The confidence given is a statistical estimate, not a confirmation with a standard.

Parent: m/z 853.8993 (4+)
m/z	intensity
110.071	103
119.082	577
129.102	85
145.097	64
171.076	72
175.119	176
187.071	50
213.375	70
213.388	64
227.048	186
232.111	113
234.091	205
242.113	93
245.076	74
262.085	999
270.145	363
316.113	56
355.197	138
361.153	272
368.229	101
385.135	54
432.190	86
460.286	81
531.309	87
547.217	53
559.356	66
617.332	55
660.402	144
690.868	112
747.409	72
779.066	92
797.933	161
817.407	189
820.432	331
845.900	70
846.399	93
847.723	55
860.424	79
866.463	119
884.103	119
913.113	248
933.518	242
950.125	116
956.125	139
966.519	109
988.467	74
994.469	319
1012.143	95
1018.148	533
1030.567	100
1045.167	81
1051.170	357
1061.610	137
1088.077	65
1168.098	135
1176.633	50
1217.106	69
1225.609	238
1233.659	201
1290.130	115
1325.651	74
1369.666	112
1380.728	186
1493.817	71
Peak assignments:
- 175.119: y1 +R
- 460.286: y4 +ATL
- 559.356: y5 +V
- 660.402: y6 +T
- 820.432: y7 +C[Carbamidomethyl]
- 933.518: y8 +L
- 1061.610: y9 +K
- 531.309: y9²⁺
- 1176.633: y10 +D
- 1233.659: y11 +G
- 617.332: y11²⁺
- 1380.728: y12 +F
- 690.868: y12²⁺
- 1493.817: y13 +L
- 747.409: y13²⁺
- 797.933: y14²⁺ +T
- 866.463: y15²⁺ +H
- 966.519: y17²⁺ +SL
- 1030.567: y18²⁺ +K
- 1088.077: y19²⁺ +D
- 1168.098: y20²⁺ +C[Carbamidomethyl]
- 779.066: y20³⁺
- 1225.609: y21²⁺ +N[Deamidated]
- 817.407: y21³⁺
- 1290.130: y22²⁺ +E
- 860.424: y22³⁺
- 1325.651: y23²⁺ +A
- 884.103: y23³⁺
- 913.113: y24³⁺ +S
- 956.125: y25³⁺ +E
- 994.469: y26³⁺ +D
- 1018.148: y27³⁺ +A
- 1051.170: y28³⁺ +V
- 262.085: b2 +TC[Carbamidomethyl]
- 361.153: b3 +V
- 432.190: b4 +A
- 547.217: b5 +D
- 1217.106: y21-NH3²⁺
- 234.091: a2
- 187.071: int(AD)
- 245.076: int(DE)
- 316.113: int(ADE)
- 110.071: imm H
Interpretation: TC[Carbamidomethyl]VADESAEN[Deamidated]C[Carbamidomethyl]DKSLHTLFGDKLC[Carbamidomethyl]TVATLR
Confidence: 0.99
Could also be: -
Chemical formula: C141H230N40O52S3; Calculated mass: 3411.5745 Da; Bonds covered: 25 of 29; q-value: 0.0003; Source protein: Albumin (ALB, P02768); Protein positions: 76-105; Neutral mass: 3411.568 Da; Order not shown by the fragments: T1-C2, S14-L15, A27-L29

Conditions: The sample was sourced from Homo sapiens. Peptides were produced with trypsin as the protease. MS/MS on Q Exactive, fragmentation by HCD.